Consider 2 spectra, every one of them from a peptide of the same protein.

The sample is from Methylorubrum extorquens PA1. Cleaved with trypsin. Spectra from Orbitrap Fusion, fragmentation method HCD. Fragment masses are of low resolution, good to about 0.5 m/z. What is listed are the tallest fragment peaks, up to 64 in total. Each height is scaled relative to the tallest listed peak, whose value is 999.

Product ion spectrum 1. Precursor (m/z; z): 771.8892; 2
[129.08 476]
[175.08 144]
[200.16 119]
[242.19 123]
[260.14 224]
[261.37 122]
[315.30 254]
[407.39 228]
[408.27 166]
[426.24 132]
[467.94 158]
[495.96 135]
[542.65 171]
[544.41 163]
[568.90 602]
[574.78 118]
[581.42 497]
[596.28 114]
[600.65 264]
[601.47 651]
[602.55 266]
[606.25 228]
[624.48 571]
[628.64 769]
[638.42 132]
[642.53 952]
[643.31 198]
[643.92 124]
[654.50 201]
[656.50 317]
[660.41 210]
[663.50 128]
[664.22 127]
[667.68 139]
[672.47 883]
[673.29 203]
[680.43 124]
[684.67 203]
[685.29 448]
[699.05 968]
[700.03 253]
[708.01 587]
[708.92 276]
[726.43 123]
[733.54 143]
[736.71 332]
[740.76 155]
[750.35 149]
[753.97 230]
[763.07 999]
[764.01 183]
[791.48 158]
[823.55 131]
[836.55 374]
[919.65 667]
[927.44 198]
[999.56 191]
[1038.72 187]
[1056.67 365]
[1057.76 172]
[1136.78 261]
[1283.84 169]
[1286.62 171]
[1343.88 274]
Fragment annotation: 200.16: b2, 407.39: y3, 544.41: y4, 568.90: b10++, 624.48: b6, 642.53: b11++, 643.92: y10++, 672.47: y11++, 699.05: b12++, 736.71: y12++, 763.07: p-H2O++, 836.55: b8, 919.65: y7, 999.56: b9, 1038.72: y8-H2O, 1056.67: y8, 1057.76: y8 iso1, 1136.78: b10, 1283.84: b11, 1343.88: y11
Leading candidate: AKGTEHPDYHFIK
How sure: very high

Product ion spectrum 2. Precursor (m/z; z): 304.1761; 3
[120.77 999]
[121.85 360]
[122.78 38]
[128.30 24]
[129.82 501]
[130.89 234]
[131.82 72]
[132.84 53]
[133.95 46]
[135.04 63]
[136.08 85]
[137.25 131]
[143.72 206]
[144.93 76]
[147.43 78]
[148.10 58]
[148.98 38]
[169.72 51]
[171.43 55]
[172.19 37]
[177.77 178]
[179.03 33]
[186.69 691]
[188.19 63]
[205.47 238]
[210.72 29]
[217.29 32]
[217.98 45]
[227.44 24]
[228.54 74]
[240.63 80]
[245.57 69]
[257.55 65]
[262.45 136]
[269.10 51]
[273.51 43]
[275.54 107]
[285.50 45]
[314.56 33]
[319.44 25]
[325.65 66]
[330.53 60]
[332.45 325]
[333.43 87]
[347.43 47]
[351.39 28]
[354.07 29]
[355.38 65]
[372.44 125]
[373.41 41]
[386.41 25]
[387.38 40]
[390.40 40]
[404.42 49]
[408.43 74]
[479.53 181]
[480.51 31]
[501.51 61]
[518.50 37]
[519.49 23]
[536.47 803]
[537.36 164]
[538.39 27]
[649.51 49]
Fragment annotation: 147.43: y1, 205.47: b2, 240.63: y4++, 262.45: b3, 275.54: y2, 332.45: y3, 479.53: y4, 480.51: y4 iso1, 536.47: y5, 537.36: y5 iso1
Leading candidate: FGGLGFGKK
How sure: very high

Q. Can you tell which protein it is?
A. 50S ribosomal protein L31 (rpmE, A0A1S1P7M3).

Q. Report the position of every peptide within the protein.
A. AKGTEHPDYHFIK (9-21), FGGLGFGKK (76-84).

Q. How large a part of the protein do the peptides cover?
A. Sequence coverage is 26% (22 of 84 residues).